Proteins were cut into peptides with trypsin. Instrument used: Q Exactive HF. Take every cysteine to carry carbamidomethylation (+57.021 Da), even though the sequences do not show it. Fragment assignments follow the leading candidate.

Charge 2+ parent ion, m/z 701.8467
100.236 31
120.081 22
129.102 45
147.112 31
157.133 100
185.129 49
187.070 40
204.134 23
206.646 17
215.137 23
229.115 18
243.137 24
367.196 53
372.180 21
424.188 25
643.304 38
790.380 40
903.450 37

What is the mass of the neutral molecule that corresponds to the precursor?
With 1.00728 as the proton mass, (m/z − 1.00728) × 2 = 1401.679 Da.

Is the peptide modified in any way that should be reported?
No, none to report.

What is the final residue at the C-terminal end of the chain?
Lysine, i.e. K.

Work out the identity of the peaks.
147.11 -> y1 | 204.13 -> y2 | 367.20 -> y3 | 643.30 -> y5 | 790.38 -> y6 | 903.45 -> y7 | 185.13 -> b2 | 129.10 -> y1-H2O | 157.13 -> a2 | 187.07 -> internal GE | 120.08 -> F immonium

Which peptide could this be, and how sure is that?
LAGEELFFEYGK [very strong]

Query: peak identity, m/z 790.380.
The peak at m/z 790.380 is y6: the last 6 residues (FFEYGK), charge 1+.

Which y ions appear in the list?
y1, y2, y3, y5, y6 and y7.

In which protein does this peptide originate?
Capsular polysaccharide biosynthesis protein Cps4K (cps4K, A0A0H2UNG2), residues 126 to 137.